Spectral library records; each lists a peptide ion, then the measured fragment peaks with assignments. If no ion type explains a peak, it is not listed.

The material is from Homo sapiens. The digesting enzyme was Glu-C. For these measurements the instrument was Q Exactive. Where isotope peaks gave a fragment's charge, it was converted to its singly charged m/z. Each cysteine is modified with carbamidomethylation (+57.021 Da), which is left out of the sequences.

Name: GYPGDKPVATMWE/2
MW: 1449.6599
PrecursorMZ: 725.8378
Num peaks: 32
102.055 2 E immonium
104.053 14 M immonium
130.050 3 y1-H2O
136.076 14 Y immonium
148.060 13 y1
159.092 100 W immonium
193.097 41 a2
221.092 7 b2
270.108 11 int PGD
334.139 67 y2
398.203 29 int PGDK
465.180 5 y3
490.211 1 int ATMW
495.259 2 int PGDKP
500.252 3 int PVATM
566.226 2 y4
594.324 15 int PGDKPV
618.288 2 b6
686.331 2 int PVATMW
814.412 2 b8
833.385 4 y7
885.445 3 b9
961.476 2 y8
968.482 8 b10-H2O
986.492 15 b10
1076.503 2 y9
1089.533 2 a11
1099.524 8 b11-H2O
1117.533 37 b11
1133.528 7 y10
1212.569 6 y11-H2O
1230.581 40 y11
How sure: 99%

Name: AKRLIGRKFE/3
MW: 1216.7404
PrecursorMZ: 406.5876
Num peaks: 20
86.097 2 L/I immonium
102.055 7 E immonium
120.081 3 F immonium
130.050 3 y1-H2O
148.060 8 y1
295.128 1 y2
356.241 1 b3
400.583 4 parent-H2O³⁺
453.803 1 b8-NH3²⁺
535.850 2 b9²⁺
564.852 1 y9-H2O²⁺
636.345 7 y5
795.529 2 b7
923.624 9 b8
1001.589 3 y8-NH3
1018.614 6 y8
1052.680 6 b9-H2O
1129.686 4 y9-NH3
1146.709 11 y9
1217.745 100 parent
How sure: 99%